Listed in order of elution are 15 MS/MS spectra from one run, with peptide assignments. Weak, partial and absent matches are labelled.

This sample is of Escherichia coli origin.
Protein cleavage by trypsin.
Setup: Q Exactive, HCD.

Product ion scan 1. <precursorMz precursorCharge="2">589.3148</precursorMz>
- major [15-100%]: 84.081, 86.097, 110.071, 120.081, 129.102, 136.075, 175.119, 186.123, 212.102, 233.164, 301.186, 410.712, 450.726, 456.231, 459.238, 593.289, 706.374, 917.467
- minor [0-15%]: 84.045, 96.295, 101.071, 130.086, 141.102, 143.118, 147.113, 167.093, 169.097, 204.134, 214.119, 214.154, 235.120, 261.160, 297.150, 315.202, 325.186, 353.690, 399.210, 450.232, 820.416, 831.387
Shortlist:
1) FLPNLHSH[Carbamidomethyl]R (low, 50%)
2) FLPNLH[Carbamidomethyl]SHR (very low, 25%)
Localization is not certain.
Neutral mass: 1176.615 Da
Ion assignments, taking the likeliest candidate: y(7)²⁺ at 459.238, immonium F at 120.081, immonium L/I at 86.097, a(2) at 233.164, y(7) at 917.467, PN internal at 212.102, y(4) at 593.289, immonium H at 110.071, y(1) at 175.119, y(6)²⁺ at 410.712, y(3) at 456.231, y(5) at 706.374, y(7)-NH3²⁺ at 450.726, y(6) at 820.416, LPN internal at 325.186, y(4)²⁺ at 297.150, y(5)²⁺ at 353.690, b(2) at 261.160, y(7)-H2O²⁺ at 450.232

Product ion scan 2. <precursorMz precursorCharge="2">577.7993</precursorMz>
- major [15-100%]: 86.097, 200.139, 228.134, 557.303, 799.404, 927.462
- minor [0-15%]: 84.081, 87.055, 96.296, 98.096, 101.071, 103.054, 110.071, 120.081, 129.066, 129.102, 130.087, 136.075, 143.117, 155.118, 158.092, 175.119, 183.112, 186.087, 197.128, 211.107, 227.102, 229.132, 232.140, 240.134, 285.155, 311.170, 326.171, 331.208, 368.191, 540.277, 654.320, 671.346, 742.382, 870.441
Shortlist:
1) [Carbamidomethyl]-GLGAGANPEVGR (moderate, 65%)
Neutral mass: 1153.584 Da
Ion assignments: a(2) at 200.139, y(10) at 927.462, immonium L/I at 86.097, y(5) at 557.303, b(2) at 228.134, y(8) at 799.404, b(3) at 285.155, y(6) at 671.346, y(3) at 331.208, y(9) at 870.441, y(1) at 175.119, y(7) at 742.382, y(2) at 232.140, a(1) at 87.055, PE internal at 227.102, y(5)-NH3 at 540.277, GA-CO internal at 101.071, AN internal at 186.087, y(6)-NH3 at 654.320, PEV internal at 326.171, GA internal at 129.066, y(1)-NH3 at 158.092

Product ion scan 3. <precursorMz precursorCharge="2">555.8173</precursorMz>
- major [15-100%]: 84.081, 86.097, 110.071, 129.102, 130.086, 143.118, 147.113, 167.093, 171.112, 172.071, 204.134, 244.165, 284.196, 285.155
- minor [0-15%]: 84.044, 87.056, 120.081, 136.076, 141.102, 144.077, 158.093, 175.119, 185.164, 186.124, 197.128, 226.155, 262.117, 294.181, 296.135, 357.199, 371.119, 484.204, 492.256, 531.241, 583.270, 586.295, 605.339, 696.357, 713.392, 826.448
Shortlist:
1) NGIIH[Carbamidomethyl]TTIGK (moderate, 70%)
Neutral mass: 1109.620 Da
Ion assignments: immonium L/I at 86.097, y(1)-H2O at 129.102, immonium K-NH3 at 84.081, y(1) at 147.113, y(2) at 204.134, y(1)-NH3 at 130.086, b(2) at 172.071, immonium H at 110.071, GII internal at 284.196, b(3) at 285.155, y(2)-H2O at 186.124, y(6) at 713.392, a(1) at 87.056, a(2) at 144.077, y(6)²⁺ at 357.199

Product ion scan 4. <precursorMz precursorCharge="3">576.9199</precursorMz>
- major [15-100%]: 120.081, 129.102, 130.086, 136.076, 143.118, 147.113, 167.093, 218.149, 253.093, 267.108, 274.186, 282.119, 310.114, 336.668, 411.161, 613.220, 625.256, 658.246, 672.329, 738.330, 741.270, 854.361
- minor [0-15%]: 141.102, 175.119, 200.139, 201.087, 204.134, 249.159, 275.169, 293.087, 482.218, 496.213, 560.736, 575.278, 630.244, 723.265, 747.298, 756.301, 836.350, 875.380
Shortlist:
1) [Carbamidomethyl]-DHTSDQLHEEFDAK (low, 50%)
2) DH[Carbamidomethyl]TSDQLHEEFDAK (very low, 25%)
Localization is not certain.
Neutral mass: 1727.738 Da
Ion assignments, taking the likeliest candidate: b(2) at 310.114, y(1)-H2O at 129.102, y(2) at 218.149, y(1) at 147.113, y(1)-NH3 at 130.086, b(7) at 854.361, y(3)²⁺ at 167.093, b(5) at 613.220, b(3) at 411.161, b(10)²⁺ at 625.256, a(2) at 282.119, immonium F at 120.081, y(6) at 738.330, HE internal at 267.108, y(2)-H2O at 200.139, b(8)²⁺ at 496.213, b(12)²⁺ at 756.301, b(9)²⁺ at 560.736, y(7) at 875.380, b(12)-H2O²⁺ at 747.298, b(7)-H2O at 836.350, b(6)-H2O at 723.265

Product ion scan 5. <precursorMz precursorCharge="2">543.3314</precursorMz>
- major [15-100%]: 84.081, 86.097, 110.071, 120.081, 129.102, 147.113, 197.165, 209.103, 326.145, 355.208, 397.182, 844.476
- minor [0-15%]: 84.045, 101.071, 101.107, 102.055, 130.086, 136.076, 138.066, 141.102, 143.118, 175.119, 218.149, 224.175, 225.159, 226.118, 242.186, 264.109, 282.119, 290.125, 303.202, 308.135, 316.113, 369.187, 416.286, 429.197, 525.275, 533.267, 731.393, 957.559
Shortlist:
1) KIIGEQ[Deamidated]LGVK (high, 95%)
Calculated mass: 1084.6492 Da; Precursor error: -0.9 ppm; Neutral mass: 1084.648 Da
Ion assignments: y(1)-H2O at 129.102, immonium K-NH3 at 84.081, immonium L/I at 86.097, y(8) at 844.476, y(1) at 147.113, y(1)-NH3 at 130.086, immonium E-H2O at 84.045, y(7) at 731.393, y(3) at 303.202, y(4) at 416.286, a(1) at 101.107, immonium E at 102.055, y(9) at 957.559, b(2) at 242.186, GEQ[Deamidated] internal at 316.113, b(2)-H2O at 224.175, IGEQ[Deamidated] internal at 429.197, b(2)-NH3 at 225.159

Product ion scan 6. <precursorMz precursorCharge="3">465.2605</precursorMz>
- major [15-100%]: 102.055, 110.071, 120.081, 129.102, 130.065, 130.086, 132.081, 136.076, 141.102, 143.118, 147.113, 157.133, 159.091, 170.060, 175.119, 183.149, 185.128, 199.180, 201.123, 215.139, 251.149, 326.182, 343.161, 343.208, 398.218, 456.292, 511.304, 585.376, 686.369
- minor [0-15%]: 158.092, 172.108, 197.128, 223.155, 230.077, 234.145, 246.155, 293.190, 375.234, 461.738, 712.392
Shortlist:
1) LFHIPEAEIPAR via the M+1 peak (very high, 99%)
Calculated mass: 1391.7561 Da; Neutral mass: 1392.760 Da (M+1 peak)
Ion assignments: immonium H at 110.071, y(3) at 343.208, b(3) at 398.218, y(1) at 175.119, immonium F at 120.081, immonium E at 102.055, y(4) at 456.292, HI internal at 251.149, b(4) at 511.304, y(3)-NH3 at 326.182, y(3)²⁺ at 172.108, y(1)-NH3 at 158.092, y(2) at 246.155, HI-CO internal at 223.155

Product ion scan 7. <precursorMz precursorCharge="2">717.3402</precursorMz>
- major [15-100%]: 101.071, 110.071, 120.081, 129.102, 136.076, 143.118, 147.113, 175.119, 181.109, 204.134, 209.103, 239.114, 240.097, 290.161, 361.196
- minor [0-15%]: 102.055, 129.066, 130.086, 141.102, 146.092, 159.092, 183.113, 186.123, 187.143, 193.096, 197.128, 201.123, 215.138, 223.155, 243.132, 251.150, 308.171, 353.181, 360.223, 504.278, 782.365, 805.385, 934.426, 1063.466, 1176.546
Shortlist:
1) QQLEELESDWR via the M+1 peak (very high, 99%)
Calculated mass: 1431.6630 Da; Neutral mass: 1432.666 Da (M+1 peak)
Ion assignments: y(2) at 361.196, y(1) at 175.119, b(2)-NH3 at 240.097, a(1) at 101.071, b(2)-H2O at 239.114, immonium E at 102.055, immonium W at 159.092, b(3)-NH3 at 353.181, y(7) at 934.426, y(6) at 805.385, y(8) at 1063.466, y(9) at 1176.546

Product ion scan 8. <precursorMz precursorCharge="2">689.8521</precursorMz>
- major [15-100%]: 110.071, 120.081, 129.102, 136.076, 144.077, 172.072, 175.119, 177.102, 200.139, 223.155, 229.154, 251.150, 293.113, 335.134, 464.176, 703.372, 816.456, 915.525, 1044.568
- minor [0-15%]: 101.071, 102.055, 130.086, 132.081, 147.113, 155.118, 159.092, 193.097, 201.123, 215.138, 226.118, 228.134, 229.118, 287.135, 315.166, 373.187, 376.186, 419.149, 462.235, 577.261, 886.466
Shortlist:
1) [Carbamidomethyl]-GGYEVLSQALER (moderate, 70%)
Neutral mass: 1377.690 Da
Ion assignments: immonium Y at 136.076, b(2) at 172.072, y(7) at 816.456, y(6) at 703.372, y(1) at 175.119, y(8) at 915.525, YE internal at 293.113, y(9) at 1044.568, b(4) at 464.176, b(3) at 335.134, a(2) at 144.077, immonium Q at 101.071, LS internal at 201.123, y(2)-NH3 at 287.135, immonium E at 102.055, EV internal at 229.118

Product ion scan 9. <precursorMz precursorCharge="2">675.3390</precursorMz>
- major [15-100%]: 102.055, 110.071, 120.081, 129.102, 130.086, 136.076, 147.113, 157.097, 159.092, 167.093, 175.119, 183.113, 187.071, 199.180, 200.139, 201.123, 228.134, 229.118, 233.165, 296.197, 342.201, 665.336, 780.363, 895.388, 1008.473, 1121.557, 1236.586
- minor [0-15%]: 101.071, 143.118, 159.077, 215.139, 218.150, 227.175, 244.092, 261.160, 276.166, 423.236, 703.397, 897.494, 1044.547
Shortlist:
1) IN[Deamidated]LLDDNQFTR (very high, 99%)
Calculated mass: 1348.6623 Da; Precursor error: +0.9 ppm; Neutral mass: 1348.663 Da
Ion assignments: b(2) at 229.118, y(7) at 895.388, a(2) at 201.123, immonium F at 120.081, y(8) at 1008.473, y(5) at 665.336, y(6) at 780.363, y(1) at 175.119, b(3) at 342.201, LL-CO internal at 199.180, y(9) at 1121.557, y(10) at 1236.586, y(3) at 423.236, y(2) at 276.166, immonium Q at 101.071, LL internal at 227.175

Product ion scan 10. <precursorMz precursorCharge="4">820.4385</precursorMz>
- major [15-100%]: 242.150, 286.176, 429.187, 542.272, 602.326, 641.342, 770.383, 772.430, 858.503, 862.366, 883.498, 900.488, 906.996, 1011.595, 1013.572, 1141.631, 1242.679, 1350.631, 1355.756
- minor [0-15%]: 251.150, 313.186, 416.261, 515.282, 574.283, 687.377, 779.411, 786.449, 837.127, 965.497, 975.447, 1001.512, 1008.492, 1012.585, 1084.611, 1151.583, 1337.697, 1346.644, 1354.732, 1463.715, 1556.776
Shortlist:
1) LQAAPEEDLRPTLTGKPLSEEVQEVLEER via the M+2 peak (low, 60%)
Neutral mass: 3277.725 Da (M+2 peak)
Ion assignments: b(17)-H2O²⁺ at 900.488, y(13)-NH3²⁺ at 770.383, b(2) at 242.150, y(13) at 1556.776, b(3) at 313.186, y(11) at 1346.644

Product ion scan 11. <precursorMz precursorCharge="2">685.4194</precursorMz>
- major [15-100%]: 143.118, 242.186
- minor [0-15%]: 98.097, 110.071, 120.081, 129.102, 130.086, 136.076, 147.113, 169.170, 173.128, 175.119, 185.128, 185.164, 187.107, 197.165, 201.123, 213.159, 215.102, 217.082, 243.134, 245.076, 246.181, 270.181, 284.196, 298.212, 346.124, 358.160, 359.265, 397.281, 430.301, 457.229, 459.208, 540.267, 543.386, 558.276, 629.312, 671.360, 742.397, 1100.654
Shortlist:
1) [Carbamidomethyl]-LVTDELVIALVK (moderate, 70%)
Neutral mass: 1368.824 Da
Ion assignments: a(1) at 143.118, a(2) at 242.186, TDEL internal at 459.208, VT-CO internal at 173.128, y(1) at 147.113, y(4) at 430.301, TDE internal at 346.124, b(2) at 270.181, y(10) at 1100.654, y(1)-H2O at 129.102, y(5) at 543.386, y(2) at 246.181, DEL internal at 358.160, VT internal at 201.123, TD internal at 217.082, y(1)-NH3 at 130.086, IA internal at 185.128, y(3) at 359.265, DELV internal at 457.229, VIA internal at 284.196, LVIA internal at 397.281, IAL internal at 298.212, LV-CO internal at 185.164, LV internal at 213.159, DE internal at 245.076, EL internal at 243.134

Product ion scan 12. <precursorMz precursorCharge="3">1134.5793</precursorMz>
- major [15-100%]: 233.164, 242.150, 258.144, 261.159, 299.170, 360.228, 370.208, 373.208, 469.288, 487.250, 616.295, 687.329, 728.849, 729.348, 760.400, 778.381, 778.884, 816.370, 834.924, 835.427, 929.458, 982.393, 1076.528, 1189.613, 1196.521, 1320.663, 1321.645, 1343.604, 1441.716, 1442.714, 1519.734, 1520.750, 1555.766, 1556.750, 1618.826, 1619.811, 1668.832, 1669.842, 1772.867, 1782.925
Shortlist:
1) VIFLTGQVEDHMANLIVAQ[Deamidated]MLFLEAENPEK via the M+1 peak (low, 55%)
2) VIFLTGQVEDHMAN[Deamidated]LIVAQMLFLEAENPEK via the M+1 peak (very low, 25%)
3) VIFLTGQVEDHMANLIVAQMLFLEAENPEK via the M+2 peak (very low, 10%)
The extra dalton could be deamidation or an isotope peak.
Neutral mass: 3400.716 Da (M+1 peak)
Ion assignments, taking the likeliest candidate: y(3) at 373.208, b(15)²⁺ isotope at 835.427, y(9) at 1076.528, b(14)²⁺ isotope at 778.884, y(4) at 487.250, y(7) at 816.370, b(15)²⁺ at 834.924, b(3) at 360.228, b(14)²⁺ at 778.381, y(6) at 687.329, y(8) at 929.458, y(10) at 1189.613, IF internal at 261.159, b(15) isotope at 1669.842, y(13) at 1520.750, b(15) at 1668.832, y(5) at 616.295, y(23)²⁺ at 1321.645, IF-CO internal at 233.164, b(14) at 1555.766, y(11) at 1320.663, y(14) at 1619.811, ANL internal at 299.170, b(13) isotope at 1442.714, b(13) at 1441.716, b(29)-H2O²⁺ at 1618.826, y(2)-H2O at 258.144

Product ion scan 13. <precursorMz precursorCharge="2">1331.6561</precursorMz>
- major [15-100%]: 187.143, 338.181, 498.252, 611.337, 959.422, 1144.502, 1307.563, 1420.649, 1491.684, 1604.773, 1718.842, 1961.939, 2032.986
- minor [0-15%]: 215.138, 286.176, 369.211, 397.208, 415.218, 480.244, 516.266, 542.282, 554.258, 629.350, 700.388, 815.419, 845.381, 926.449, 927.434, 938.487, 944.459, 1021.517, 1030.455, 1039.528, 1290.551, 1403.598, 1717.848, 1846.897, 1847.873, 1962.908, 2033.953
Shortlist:
1) TLATELADELLAIYNANYQSEYR via the M+1 peak (very high, 98%)
Calculated mass: 2660.2970 Da; Neutral mass: 2661.298 Da (M+1 peak)
Ion assignments: y(10) at 1307.563, y(12) at 1491.684, y(11) at 1420.649, y(13) at 1604.773, y(9) at 1144.502, y(16) at 1961.939, y(2) at 338.181, b(5)-H2O at 498.252, y(7) at 959.422, b(6)-H2O at 611.337, y(14) isotope at 1718.842, a(2) at 187.143, b(9)-H2O at 926.449, y(8) at 1030.455, b(2) at 215.138, y(4) at 554.258, b(9) at 944.459, b(8) at 815.419, y(14) at 1717.848, y(6) at 845.381, y(15) at 1846.897, b(10)-H2O at 1039.528, b(5) at 516.266, b(3) at 286.176, y(10)-NH3 at 1290.551, b(6) at 629.350, LATE internal at 415.218, b(7) at 700.388, b(4)-H2O at 369.211

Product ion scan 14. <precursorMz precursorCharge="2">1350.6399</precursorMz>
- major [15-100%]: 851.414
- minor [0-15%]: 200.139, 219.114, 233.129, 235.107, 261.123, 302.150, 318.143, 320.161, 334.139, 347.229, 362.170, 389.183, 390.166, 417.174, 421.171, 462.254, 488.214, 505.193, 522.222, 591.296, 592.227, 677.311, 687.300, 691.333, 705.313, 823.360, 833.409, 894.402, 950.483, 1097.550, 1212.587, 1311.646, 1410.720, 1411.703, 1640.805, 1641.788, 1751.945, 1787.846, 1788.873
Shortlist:
1) TSFADFATAFTEVVDFVPYEDSLK via the M+1 peak (very high, 99%)
Calculated mass: 2698.2690 Da; Neutral mass: 2699.265 Da (M+1 peak)
Ion assignments: y(7) at 851.414, FAD internal at 334.139, y(8) at 950.483, PYED internal at 505.193, y(10) at 1212.587, y(4) at 462.254, PYE internal at 390.166, b(5) at 522.222, y(9) at 1097.550, PYEDSL internal at 705.313, y(11) at 1311.646, b(3)-H2O at 318.143, PY-CO internal at 233.129, y(5) at 591.296, y(14) at 1640.805, y(3) at 347.229, FAT-H2O internal at 302.150, y(7)-H2O at 833.409, PY internal at 261.123, SFAD internal at 421.171, y(12) at 1410.720, VDF internal at 362.170, b(9)-H2O at 894.402, SF internal at 235.107, b(8)-H2O at 823.360, b(4)-H2O at 389.183, FAT internal at 320.161, FA internal at 219.114, PYEDS internal at 592.227

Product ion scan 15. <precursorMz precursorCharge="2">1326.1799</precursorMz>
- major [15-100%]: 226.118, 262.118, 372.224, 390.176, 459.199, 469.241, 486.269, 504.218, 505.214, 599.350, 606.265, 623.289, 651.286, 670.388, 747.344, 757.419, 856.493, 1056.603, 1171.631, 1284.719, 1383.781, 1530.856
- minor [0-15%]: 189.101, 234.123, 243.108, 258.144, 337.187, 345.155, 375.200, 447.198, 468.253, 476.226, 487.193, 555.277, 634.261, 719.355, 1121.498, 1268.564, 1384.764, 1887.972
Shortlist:
1) [Carbamidomethyl]-FGQNFLNDQFVIDSIVSAINPQK (moderate, 70%)
Neutral mass: 2650.345 Da
Ion assignments: y(3) at 372.224, b(5) at 651.286, y(4) at 486.269, b(4) at 504.218, y(7) at 757.419, b(3) at 390.176, b(2) at 262.118, PQ internal at 226.118, y(12) at 1284.719, y(11) at 1171.631, y(8) at 856.493, a(5) at 623.289, y(5) at 599.350, y(6) at 670.388, y(10) at 1056.603, y(4)-NH3 at 469.241, y(13) at 1383.781, y(14) at 1530.856, b(6)-NH3 at 747.344, a(2) at 234.123, b(4)-NH3 at 487.193, GQNF internal at 447.198, a(4) at 476.226, y(4)-H2O at 468.253, b(5)-NH3 at 634.261, y(2)-NH3 at 258.144, y(17) at 1887.972, QN internal at 243.108, b(10) at 1268.564, NFL internal at 375.200, b(9) at 1121.498